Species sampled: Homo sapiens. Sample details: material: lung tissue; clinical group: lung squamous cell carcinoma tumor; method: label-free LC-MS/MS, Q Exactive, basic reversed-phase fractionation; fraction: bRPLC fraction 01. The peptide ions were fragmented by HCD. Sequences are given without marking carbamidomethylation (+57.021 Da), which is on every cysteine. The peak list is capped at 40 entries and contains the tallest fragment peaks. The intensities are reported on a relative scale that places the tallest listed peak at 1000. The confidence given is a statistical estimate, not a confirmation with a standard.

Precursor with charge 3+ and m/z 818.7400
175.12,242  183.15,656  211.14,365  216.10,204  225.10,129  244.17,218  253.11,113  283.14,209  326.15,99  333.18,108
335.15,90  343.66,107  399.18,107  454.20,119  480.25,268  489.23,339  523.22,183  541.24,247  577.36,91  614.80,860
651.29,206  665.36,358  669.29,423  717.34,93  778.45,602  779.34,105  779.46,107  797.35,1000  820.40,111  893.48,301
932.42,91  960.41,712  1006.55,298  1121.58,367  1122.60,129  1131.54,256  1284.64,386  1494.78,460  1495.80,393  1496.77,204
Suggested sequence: HSQTSQQYPLYDLDLGKFGEK (near certain, 99%)
Modified residues: none
Chemical formula: C110H164N28O36
Matched intensity: 73%
Cleavages seen: 14 of 20
Protein's organism: Homo sapiens
Measured neutral mass: 2453.198 Da
Fragment assignments: 797.35 is b7, 960.41 is b8, 183.15 is int(PL-CO), 778.45 is y7, 1494.78 is y13, 669.29 is b6, 1284.64 is y11, 1121.58 is y10, 211.14 is int(PL), 665.36 is y6, 489.23 is int(PLYD), 893.48 is y8, 1006.55 is y9, 480.25 is y4, 541.24 is b5, 651.29 is b6-H2O, 216.10 is int(SQ), 523.22 is b5-H2O, 225.10 is b2, 454.20 is b4, 333.18 is y3, 399.18 is b7²⁺, 779.34 is b7-H2O, 326.15 is b6-H2O²⁺, 717.34 is int(PLYDLD), 932.42 is a8, 335.15 is b6²⁺